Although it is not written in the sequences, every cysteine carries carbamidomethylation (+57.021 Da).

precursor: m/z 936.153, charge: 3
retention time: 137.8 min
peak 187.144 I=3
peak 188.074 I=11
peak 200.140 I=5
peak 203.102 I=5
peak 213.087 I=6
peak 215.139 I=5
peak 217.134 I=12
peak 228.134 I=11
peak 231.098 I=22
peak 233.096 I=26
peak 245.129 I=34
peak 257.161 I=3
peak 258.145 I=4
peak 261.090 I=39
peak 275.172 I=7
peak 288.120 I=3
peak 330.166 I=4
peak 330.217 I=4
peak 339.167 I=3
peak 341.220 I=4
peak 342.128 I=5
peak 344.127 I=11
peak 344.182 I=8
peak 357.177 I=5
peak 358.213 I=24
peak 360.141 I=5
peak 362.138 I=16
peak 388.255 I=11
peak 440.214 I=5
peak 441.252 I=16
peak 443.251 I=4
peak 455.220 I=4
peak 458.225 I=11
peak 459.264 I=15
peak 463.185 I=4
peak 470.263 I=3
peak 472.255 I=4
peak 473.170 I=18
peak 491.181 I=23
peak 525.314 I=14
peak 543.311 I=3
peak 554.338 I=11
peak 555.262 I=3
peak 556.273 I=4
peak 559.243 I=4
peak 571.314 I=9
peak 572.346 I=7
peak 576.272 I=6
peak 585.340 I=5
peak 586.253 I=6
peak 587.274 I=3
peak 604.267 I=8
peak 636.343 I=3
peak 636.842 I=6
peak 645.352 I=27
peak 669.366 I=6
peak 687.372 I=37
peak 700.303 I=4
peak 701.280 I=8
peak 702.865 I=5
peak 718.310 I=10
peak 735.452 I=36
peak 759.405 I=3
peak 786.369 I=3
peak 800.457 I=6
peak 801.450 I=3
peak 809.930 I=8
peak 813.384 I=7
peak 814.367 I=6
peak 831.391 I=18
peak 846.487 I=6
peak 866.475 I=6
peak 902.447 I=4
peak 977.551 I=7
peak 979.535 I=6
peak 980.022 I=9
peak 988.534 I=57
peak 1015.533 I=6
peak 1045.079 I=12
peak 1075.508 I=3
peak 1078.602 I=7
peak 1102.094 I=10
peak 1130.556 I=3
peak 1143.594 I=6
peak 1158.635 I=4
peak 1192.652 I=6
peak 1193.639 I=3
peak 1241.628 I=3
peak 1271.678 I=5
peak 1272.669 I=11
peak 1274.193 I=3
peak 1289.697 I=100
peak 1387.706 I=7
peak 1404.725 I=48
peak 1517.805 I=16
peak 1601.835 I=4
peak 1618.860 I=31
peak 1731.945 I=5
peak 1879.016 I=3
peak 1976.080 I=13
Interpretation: METEINLPFITIDPNTNQPLHLQK 0.99
Modified residues: none
Formula: C125H200N32O39S
Calculated mass: 2805.4371 Da
Share of listed intensity explained: 88%
Cleavages seen: 19 of 23
Precursor neutral mass: 2805.437 Da
Marked peaks:
ion	m/z
IT-CO internal	187.144
IN-CO internal	200.140
ET-CO internal	203.102
DP internal	213.087
IT internal	215.139
PF-CO internal	217.134
IN internal	228.134
ET internal	231.098
a2	233.096
PF internal	245.129
y2-H2O	257.161
y2-NH3	258.145
b2	261.090
y2	275.172
TID internal	330.166
EIN-H2O internal	339.167
INL internal	341.220
ETE-H2O internal	342.128
b3-H2O	344.127
TEI internal	344.182
EIN internal	357.177
LPF internal	358.213
ETE internal	360.141
b3	362.138
y3	388.255
IDPN internal	440.214
ITID internal	443.251
TEIN internal	458.225
PFIT internal	459.264
a4	463.185
EINL internal	470.263
NLPF internal	472.255
b4-H2O	473.170
b4	491.181
y4	525.314
PFITI internal	572.346
a5	576.272
b5-H2O	586.253
b5	604.267
y11-H2O++	636.343
y11-NH3++	636.842
y11++	645.352
PFITID internal	687.372
b6-H2O	700.303
b6-NH3	701.280
y12++	702.865
b6	718.310
y6	735.452
y13++	759.405
y14++	809.930
b7-H2O	813.384
b7-NH3	814.367
b7	831.391
y7-NH3	846.487
y15++	866.475
y8	977.551
y17-H2O++	979.535
y17-NH3++	980.022
y17++	988.534
y18++	1045.079
b9	1075.508
y9	1078.602
y19++	1102.094
y20++	1158.635
y10	1192.652
y11-H2O	1271.678
y11-NH3	1272.669
y11	1289.697
y12-NH3	1387.706
y12	1404.725
y13	1517.805
y14-NH3	1601.835
y14	1618.860
y15	1731.945
y16	1879.016
y17	1976.080

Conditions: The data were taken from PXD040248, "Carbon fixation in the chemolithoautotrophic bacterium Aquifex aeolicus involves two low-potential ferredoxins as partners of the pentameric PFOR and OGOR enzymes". Species sampled: Aquifex aeolicus. Conditions of this sample: strain: VF5; material: cells; medium: SME mineral medium with thiosulfate under H2/CO2; time: late exponential phase; extract: total protein extract (5% SDS), S-Trap digestion. Protease used: trypsin. The instrument was Q Exactive, and the fragmentation method was HCD.